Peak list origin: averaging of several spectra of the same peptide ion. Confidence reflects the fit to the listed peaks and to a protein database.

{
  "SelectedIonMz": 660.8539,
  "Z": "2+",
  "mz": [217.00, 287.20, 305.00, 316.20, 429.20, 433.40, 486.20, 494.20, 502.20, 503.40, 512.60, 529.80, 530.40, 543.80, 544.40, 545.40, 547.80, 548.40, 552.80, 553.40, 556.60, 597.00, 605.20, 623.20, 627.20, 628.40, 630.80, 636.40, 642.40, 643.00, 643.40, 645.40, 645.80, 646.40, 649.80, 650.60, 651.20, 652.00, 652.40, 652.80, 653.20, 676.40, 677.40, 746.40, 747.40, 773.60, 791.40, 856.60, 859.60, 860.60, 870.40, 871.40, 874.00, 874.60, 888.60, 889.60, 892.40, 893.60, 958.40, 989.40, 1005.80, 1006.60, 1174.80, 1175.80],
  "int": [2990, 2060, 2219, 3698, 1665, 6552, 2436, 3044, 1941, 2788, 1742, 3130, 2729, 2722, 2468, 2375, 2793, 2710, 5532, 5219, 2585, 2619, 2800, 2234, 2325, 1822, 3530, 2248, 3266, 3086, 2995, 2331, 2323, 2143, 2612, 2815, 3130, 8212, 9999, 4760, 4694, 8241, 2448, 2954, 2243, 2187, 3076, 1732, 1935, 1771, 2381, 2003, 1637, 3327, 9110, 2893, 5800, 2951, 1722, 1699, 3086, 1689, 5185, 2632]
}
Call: SEVITDKDTGKK (99%)
PTMs: none
Molecular formula: C55H97N15O22
Calculated mass: 1319.6933 Da
Matched intensity: 45%
Bond coverage: 9 of 11
Order taken from the database: S1-E2, G10-K11
What each peak is:
y4 433.40
y5 548.40
y6 676.40
y7 791.40
y8 892.40
y9 1005.80
y9++ 503.40
y10++ 552.80
b2 217.00
b3 316.20
b4 429.20
b5 530.40
b6 645.40
b8 888.60
b9 989.40
b11 1174.80
b6-H2O 627.20
b8-H2O 870.40
a5 502.20
precursor-H2O++ 652.00
y6 13C 677.40
b8 13C 889.60
y8 13C 893.60
b11 13C 1175.80

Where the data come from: The sample material stems from Danio rerio. The method of fragmentation was CID. The fragment scans are low resolution (about ±0.5 m/z).